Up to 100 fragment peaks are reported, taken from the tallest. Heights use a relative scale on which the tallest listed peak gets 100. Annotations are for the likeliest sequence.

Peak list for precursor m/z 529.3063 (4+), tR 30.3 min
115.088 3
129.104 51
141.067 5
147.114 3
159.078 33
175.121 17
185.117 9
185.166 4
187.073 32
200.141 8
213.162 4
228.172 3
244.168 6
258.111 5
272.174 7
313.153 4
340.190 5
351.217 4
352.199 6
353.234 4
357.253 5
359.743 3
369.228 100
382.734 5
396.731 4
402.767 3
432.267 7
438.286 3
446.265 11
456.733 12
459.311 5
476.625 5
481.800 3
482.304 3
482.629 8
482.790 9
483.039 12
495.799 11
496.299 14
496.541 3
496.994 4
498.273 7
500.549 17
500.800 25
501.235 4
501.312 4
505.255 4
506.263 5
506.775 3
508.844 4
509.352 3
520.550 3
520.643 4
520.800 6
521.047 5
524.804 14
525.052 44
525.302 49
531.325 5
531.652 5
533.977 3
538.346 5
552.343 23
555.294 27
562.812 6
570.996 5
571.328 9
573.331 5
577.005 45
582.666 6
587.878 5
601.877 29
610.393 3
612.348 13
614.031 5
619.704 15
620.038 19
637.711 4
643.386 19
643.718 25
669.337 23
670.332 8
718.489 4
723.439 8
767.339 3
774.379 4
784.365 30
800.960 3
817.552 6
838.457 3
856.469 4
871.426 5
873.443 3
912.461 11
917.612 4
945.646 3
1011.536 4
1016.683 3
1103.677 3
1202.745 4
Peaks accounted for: 175.121 is y1 +R; 272.174 is y2 +P; 369.228 is y3 +P; 185.117 is y3++; 498.273 is y4 +E; 555.294 is y5 +G; 669.337 is y6 +N; 784.365 is y7 +D; 912.461 is y8 +K; 456.733 is y8++; 1011.536 is y9 +V; 562.812 is y10++ +L; 612.348 is y11++ +V; 577.005 is y15+++; 619.704 is y16+++ +K; 643.386 is y17+++ +A; 482.790 is y17++++; 500.549 is y18++++ +A; 187.073 is b2 +DA; 258.111 is b3 +A; 340.190 is b6++ +KHR; 396.731 is b7++ +L; 446.265 is b8++ +V; 495.799 is b9++ +V; 1103.677 is b10 +L; 552.343 is b10++; 1202.745 is b11 +V; 601.877 is b11++; 723.439 is b13++ +KD; 482.629 is b13+++; 520.643 is b14+++ +N; 582.666 is b16+++ +GE; 351.217 is y3-H2O; 352.199 is y3-NH3; 767.339 is y7-NH3; 505.255 is b5-H2O; 159.078 is a2; 524.804 is precursor-H2O++++; 525.052 is precursor-NH3++++; 185.166 is int. LV-CO; 200.141 is int. AK; 213.162 is int. LV; 228.172 is int. VK; 483.039 is y17++++ isotope; 496.299 is b9++ isotope; 500.800 is y18++++ isotope; 525.302 is precursor-NH3++++ isotope; 620.038 is y16+++ isotope; 643.718 is y17+++ isotope
Leading candidate: DAAKHRLVVLVKDNGEPPR, probability 0.99
PTMs: none; Molecular formula: C92H156N30O27; Calculated monoisotopic mass: 2113.1756 Da; Precursor mass error: +9.7 ppm; Explained intensity: 75%

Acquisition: The sample derives from Homo sapiens. The peptides result from digestion with trypsin. Fragmentation method: HCD.